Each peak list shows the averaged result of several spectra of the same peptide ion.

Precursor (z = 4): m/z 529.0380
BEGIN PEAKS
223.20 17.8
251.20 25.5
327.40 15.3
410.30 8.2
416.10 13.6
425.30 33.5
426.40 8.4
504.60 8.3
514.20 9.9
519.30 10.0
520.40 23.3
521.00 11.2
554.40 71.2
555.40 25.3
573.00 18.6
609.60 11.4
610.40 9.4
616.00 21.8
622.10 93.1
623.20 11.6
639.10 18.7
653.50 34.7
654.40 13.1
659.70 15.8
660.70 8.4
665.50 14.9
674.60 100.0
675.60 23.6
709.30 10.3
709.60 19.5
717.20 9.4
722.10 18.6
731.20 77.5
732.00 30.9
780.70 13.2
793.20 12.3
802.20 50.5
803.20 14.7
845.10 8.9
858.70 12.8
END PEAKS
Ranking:
  HIFLGQGDHTLGALVEHLR: confident
Modifications: none | Chemical formula: C95H149N29O26 | Matched intensity: 77% | Source protein: Transferrin receptor protein 2 (Tfr2, B2GUY2) | Protein's organism: Rattus norvegicus | Order taken from the database: G5-Q6, G7-D8, H9-T10, L11-G12, H17-R19
Peak labels:
BEGIN PEAKS
223.20 17.8 = a2
251.20 25.5 = b2
327.40 15.3 = y5²⁺
410.30 8.2 = ?
416.10 13.6 = y11³⁺
425.30 33.5 = y3
426.40 8.4 = y3 13C
504.60 8.3 = y9²⁺
514.20 9.9 = ?
519.30 10.0 = ?
520.40 23.3 = ?
521.00 11.2 = b15³⁺
554.40 71.2 = y4
555.40 25.3 = y4 13C
573.00 18.6 = y16³⁺
609.60 11.4 = ?
610.40 9.4 = ?
616.00 21.8 = ?
622.10 93.1 = y17³⁺
623.20 11.6 = ?
639.10 18.7 = b12²⁺
653.50 34.7 = y5
654.40 13.1 = y5 13C
659.70 15.8 = y18³⁺
660.70 8.4 = ?
665.50 14.9 = b13-H2O²⁺
674.60 100.0 = b13²⁺
675.60 23.6 = ?
709.30 10.3 = ?
709.60 19.5 = y13²⁺
717.20 9.4 = ?
722.10 18.6 = b14-H2O²⁺
731.20 77.5 = b14²⁺
732.00 30.9 = ?
780.70 13.2 = b15²⁺
793.20 12.3 = ?
802.20 50.5 = y15²⁺
803.20 14.7 = ?
845.10 8.9 = b16²⁺
858.70 12.8 = y16²⁺
END PEAKS

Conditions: Organism: Rattus norvegicus. Ion dissociation was performed by CID. Fragments were measured at unit resolution, so match them within 0.5 m/z.